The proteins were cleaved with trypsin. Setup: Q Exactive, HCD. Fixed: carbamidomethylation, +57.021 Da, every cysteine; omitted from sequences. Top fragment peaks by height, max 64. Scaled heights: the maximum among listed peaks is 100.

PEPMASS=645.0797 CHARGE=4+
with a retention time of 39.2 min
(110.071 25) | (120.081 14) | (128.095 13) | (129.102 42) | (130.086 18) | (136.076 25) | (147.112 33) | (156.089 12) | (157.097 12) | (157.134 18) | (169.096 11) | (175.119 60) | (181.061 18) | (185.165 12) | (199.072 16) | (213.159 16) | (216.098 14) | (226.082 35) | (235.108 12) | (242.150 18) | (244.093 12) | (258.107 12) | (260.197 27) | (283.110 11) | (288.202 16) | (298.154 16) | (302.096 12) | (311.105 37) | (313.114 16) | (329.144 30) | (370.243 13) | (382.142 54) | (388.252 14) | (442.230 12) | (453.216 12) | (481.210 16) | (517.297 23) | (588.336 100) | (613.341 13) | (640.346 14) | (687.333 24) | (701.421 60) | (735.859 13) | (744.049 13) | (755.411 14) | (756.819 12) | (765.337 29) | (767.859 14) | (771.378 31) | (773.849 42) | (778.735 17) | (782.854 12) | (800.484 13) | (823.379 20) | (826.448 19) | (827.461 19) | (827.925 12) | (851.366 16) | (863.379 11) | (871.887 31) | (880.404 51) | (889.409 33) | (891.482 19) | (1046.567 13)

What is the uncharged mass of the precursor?
A neutral mass of 2576.290 Da follows from (m/z − 1.00728) × 4.

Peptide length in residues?
23 residues long.

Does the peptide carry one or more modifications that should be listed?
No, none.

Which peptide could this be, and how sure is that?
ENSQEAHEAIRPSDVNVLAEQLK (99%)

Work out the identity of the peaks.
| m/z | ion |
|---|---|
| 147.11 | y1 |
| 260.20 | y2 |
| 388.25 | y3 |
| 517.30 | y4 |
| 588.34 | y5 |
| 701.42 | y6 |
| 800.48 | y7 |
| 891.48 | y16++ |
| 640.35 | y17+++ |
| 778.74 | y21+++ |
| 244.09 | b2 |
| 782.85 | b14++ |
| 889.41 | b16++ |
| 129.10 | y1-H2O |
| 130.09 | y1-NH3 |
| 370.24 | y3-H2O |
| 226.08 | b2-H2O |
| 313.11 | b3-H2O |
| 773.85 | b14-H2O++ |
| 823.38 | b15-H2O++ |
| 880.40 | b16-H2O++ |
| 216.10 | a2 |
| 185.17 | internal VL-CO |
| 213.16 | internal VL |
| 242.15 | internal QL |
| 258.11 | internal QE |
| 329.14 | internal QEA |
| 442.23 | internal LAEQ |
| 110.07 | immonium H |